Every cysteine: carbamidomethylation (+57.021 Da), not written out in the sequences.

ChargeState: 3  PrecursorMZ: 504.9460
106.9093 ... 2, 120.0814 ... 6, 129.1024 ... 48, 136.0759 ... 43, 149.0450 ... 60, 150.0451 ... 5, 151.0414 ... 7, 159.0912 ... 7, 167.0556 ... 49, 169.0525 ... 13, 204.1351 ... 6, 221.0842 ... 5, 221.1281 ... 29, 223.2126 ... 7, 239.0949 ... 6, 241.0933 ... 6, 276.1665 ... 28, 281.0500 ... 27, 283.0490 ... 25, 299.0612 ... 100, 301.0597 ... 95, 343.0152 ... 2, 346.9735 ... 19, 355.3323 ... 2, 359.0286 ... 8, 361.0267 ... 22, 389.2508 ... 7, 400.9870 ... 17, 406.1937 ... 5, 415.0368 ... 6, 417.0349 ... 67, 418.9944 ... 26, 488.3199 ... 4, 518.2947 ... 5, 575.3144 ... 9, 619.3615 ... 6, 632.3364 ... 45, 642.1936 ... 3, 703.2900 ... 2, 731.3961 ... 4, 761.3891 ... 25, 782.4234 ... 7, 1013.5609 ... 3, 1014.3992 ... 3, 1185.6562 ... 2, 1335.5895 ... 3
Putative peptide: KFVLMYVNEITR
Estimated confidence: secure
Modifications: none; Formula: C70H113N17O18S; Calculated mass: 1511.8170 Da; Organism: Nitrososphaera viennensis; Measured neutral mass: 1511.816 Da; Order not fixed by the main ion series: K1-F2, V3-L4, I10-R12
What each peak is: Imm-F (120.0814); Imm-Y (136.0759); b2+ (276.1665); y3+ (389.2508); b4+ (488.3199); y4+ (518.2947); b5+ (619.3615); y5+ (632.3364); y6+ (731.3961); b6+ (782.4234)

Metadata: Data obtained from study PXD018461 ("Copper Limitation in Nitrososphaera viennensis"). Organism: Nitrososphaera viennensis EN76. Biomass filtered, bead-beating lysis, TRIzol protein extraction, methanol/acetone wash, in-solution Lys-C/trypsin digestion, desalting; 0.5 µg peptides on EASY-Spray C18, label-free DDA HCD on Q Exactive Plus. Sample details: strain: EN76; material: cells; treatment: copper limitation (TETA chelator); time: 13 days; extract: TRIzol protein extract. Peptides were generated by digestion with trypsin. The spectra were recorded on Q Exactive Plus. These are deconvoluted peaks, so an ion of higher charge, the precursor included, can appear at its 1+ m/z.